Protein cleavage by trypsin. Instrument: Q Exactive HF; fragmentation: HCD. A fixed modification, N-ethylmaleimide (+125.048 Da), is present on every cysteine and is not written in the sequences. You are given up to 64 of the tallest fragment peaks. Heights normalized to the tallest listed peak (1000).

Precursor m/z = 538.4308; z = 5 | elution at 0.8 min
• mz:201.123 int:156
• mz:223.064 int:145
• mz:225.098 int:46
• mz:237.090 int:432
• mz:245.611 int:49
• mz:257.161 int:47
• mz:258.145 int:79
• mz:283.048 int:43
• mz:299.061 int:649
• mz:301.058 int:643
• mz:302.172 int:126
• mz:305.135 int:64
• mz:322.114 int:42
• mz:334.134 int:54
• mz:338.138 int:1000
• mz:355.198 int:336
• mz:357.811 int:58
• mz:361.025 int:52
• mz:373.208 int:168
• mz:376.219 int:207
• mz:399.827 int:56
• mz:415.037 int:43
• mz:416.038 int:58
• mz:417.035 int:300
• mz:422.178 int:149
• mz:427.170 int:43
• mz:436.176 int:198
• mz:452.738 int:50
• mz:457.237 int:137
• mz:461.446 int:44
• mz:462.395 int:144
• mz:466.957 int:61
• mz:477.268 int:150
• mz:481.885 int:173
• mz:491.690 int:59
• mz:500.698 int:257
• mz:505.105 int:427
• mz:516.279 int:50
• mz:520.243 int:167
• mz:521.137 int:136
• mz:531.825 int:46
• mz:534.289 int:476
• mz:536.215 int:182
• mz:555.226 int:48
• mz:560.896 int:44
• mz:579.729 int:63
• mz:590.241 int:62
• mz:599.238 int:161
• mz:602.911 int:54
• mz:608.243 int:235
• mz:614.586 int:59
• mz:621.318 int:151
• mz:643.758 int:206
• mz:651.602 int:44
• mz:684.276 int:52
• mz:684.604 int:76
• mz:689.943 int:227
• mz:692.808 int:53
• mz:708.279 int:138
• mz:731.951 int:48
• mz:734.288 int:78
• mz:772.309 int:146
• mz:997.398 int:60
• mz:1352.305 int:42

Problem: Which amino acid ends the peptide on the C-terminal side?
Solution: It is lysine (K).

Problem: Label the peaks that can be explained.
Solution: 376.219 is y3, 477.268 is y4, 534.289 is y5, 621.318 is y6, 225.098 is b2, 245.611 is b4^2, 734.288 is b6, 436.176 is b7^2, 500.698 is b8^2, 334.134 is b8^3, 536.215 is b9^2, 357.811 is b9^3, 579.729 is b10^2, 608.243 is b11^2, 643.758 is b12^2, 708.279 is b13^2, 772.309 is b14^2, 560.896 is b15^3, 651.602 is b18^3, 689.943 is b19^3, 257.161 is y2-H2O, 258.145 is y2-NH3, 516.279 is y5-H2O, 692.808 is y13-H2O^2, 427.170 is b7-H2O^2, 491.690 is b8-H2O^2, 599.238 is b11-H2O^2

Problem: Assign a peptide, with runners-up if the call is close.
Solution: {"HSQHEDHEASGAEQHSGQDSGTTQK": "99%"}

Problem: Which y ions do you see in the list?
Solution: y3, y4, y5 and y6.